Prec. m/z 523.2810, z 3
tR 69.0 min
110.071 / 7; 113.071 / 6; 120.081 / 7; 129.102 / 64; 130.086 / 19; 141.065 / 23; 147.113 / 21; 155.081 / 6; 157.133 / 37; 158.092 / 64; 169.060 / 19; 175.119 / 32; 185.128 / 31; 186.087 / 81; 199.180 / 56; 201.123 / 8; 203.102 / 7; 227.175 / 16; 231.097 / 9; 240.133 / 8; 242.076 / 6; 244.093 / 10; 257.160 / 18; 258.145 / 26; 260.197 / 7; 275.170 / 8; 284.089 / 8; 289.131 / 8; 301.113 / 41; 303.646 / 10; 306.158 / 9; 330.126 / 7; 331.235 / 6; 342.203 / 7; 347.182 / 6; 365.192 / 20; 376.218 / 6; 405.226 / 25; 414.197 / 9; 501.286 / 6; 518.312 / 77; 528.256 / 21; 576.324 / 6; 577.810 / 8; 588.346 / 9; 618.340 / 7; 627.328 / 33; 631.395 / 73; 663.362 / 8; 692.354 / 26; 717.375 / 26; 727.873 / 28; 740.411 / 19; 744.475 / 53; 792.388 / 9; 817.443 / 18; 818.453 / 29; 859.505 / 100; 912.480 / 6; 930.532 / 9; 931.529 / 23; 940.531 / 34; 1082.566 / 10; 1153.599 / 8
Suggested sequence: no peptide assigned

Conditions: Organism of origin: Streptococcus mutans serotype C. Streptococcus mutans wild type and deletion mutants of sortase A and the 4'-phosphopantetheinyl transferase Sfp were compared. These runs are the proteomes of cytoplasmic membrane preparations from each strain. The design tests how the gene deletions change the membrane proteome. Protein digestion was performed with trypsin. Instrument: Q Exactive HF.